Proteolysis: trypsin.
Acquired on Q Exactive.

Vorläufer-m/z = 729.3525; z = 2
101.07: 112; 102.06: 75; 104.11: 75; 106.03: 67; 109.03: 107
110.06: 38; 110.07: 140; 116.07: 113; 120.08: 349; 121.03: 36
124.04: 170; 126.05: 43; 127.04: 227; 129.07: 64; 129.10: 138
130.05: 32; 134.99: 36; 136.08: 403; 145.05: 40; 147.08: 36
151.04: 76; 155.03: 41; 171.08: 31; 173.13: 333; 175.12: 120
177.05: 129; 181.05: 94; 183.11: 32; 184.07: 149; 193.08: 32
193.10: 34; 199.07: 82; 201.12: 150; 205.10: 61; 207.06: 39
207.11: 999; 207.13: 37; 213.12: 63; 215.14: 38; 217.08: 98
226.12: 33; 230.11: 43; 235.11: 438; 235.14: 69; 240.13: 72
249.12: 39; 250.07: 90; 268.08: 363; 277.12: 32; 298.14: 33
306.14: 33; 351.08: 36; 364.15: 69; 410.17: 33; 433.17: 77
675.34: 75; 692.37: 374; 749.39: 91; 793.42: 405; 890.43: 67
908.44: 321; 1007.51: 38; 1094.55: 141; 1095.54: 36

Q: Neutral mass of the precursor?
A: Neutral mass = 2 × (m/z − 1.00728) = 1456.690 Da.

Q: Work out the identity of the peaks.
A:
175.12,y1 +R
692.37,y6
793.42,y7 +T
908.44,y8 +D
1007.51,y9 +V
1094.55,y10 +S
235.11,b2 +SF
364.15,b3 +E
675.34,y6-NH3
890.43,y8-H2O
433.17,b4-H2O
207.11,a2
199.07,int. ES-H2O
217.08,int. ES
249.12,int. FE-CO
277.12,int. FE
102.06,imm(E)
120.08,imm(F)
136.08,imm(Y)

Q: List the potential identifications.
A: SFESVDTPGSYIR
Est. probability: 0.99

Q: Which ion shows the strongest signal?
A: Ion a2 is the peak at m/z 207.11: the first 2 residues (SF), charge 1+, minus CO.

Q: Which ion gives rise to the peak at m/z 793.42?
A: The signal at m/z 793.42 corresponds to y7, namely the last 7 residues (TPGSYIR), charge 1+.

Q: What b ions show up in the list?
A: b2 and b3.

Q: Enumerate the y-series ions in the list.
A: y1, y6, y7, y8, y9 and y10.